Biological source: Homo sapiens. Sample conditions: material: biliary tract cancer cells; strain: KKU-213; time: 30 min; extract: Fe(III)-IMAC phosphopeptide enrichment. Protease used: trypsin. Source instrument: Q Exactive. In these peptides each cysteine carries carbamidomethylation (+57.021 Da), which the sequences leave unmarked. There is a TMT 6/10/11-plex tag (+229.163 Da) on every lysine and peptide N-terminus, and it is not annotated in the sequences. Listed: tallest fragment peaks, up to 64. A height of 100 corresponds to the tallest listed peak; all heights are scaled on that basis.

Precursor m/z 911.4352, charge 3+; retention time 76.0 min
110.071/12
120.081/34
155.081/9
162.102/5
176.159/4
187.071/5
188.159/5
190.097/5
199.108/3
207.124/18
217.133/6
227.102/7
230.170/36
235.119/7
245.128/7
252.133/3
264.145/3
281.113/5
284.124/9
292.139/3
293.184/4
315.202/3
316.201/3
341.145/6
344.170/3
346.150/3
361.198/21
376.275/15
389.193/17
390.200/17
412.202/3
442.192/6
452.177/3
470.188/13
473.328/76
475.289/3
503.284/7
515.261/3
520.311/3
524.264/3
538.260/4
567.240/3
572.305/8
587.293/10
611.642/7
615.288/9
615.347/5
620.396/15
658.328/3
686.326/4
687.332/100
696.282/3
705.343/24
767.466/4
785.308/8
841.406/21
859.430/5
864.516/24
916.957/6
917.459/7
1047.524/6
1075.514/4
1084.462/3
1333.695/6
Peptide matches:
* CLS[Phospho]DPGPHPEPGEGEPFFPK, probability 99%
Mass error: +2.9 ppm | Intensity explained: 78% | Backbone bonds with an ion: 9 of 19 | From protein: Sodium/hydrogen exchanger 1 (SLC9A1, P19634) | Position in protein: 794-813 | Taxon: Homo sapiens | Observed mass: 2731.284 Da
Peak identities: 110.071 (imm. H), 120.081 (imm. F), 155.081 (internal-PG), 187.071 (internal-GE), 199.108 (internal-PE-CO), 207.124 (internal-PH-CO), 217.133 (internal-PF-CO), 227.102 (internal-PE), 230.170 (tag ion), 235.119 (internal-PH), 245.128 (internal-PF), 252.133 (internal-PGP), 284.124 (internal-EPG), 292.139 (internal-GPH), 341.145 (internal-PGEG), 376.275 (y1), 389.193 (internal-PGPH), 390.200 (b1), 470.188 (internal-PGEGE), 473.328 (y2), 475.289 (a2), 503.284 (b2), 538.260 (b8-H3PO4++), 567.240 (internal-PEPGEG), 572.305 (b3-H3PO4), 615.288 (internal-PGPHPE), 620.396 (y3), 687.332 (b4-H3PO4), 767.466 (y4), 785.308 (b4), 841.406 (b6-H3PO4), 864.516 (y5), 916.957 (y15-H2O++), 917.459 (y15-NH3++), 1075.514 (b8-H3PO4), 1333.695 (y10)